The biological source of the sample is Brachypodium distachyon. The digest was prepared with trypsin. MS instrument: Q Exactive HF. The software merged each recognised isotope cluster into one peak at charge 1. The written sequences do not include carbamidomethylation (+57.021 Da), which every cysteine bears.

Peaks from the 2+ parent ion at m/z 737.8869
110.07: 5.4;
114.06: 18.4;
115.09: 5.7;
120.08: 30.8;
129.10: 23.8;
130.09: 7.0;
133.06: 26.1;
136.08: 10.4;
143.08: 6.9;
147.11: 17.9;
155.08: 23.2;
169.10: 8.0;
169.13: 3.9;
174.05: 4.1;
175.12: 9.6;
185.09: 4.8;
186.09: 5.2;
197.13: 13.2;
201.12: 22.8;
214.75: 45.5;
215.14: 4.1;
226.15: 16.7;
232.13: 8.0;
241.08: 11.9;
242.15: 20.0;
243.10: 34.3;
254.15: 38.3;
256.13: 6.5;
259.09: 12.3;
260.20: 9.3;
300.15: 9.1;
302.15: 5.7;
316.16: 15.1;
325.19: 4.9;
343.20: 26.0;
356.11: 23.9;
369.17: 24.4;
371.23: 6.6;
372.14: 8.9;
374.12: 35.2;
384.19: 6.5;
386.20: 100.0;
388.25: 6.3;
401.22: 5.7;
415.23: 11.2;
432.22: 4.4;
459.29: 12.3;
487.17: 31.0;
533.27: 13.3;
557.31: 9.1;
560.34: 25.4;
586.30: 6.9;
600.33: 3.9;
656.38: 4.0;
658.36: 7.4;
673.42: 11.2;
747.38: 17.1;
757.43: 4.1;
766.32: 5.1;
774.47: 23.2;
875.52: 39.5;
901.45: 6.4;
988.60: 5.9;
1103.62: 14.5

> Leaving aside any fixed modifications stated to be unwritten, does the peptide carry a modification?
Yes: acetylation on the N-terminus.

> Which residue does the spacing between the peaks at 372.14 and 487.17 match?
The interval measures 115.03 and matches aspartate (D), residue mass 115.03.

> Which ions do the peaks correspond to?
mz,ion
147.11,y1 +K
260.20,y2 +L
388.25,y3 +Q
459.29,y4 +A
560.34,y5 +T
673.42,y6 +L
774.47,y7 +T
875.52,y8 +T
988.60,y9 +L
1103.62,y10 +D
114.06,b1 +[Acetyl]-A
243.10,b2 +E
372.14,b3 +E
487.17,b4 +D
129.10,y1-H2O
130.09,y1-NH3
371.23,y3-NH3
356.11,int(EED-H2O)
374.12,int(EED)

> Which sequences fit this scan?
[Acetyl]-AEEDLTTLTAQLK
Probability correct: 0.99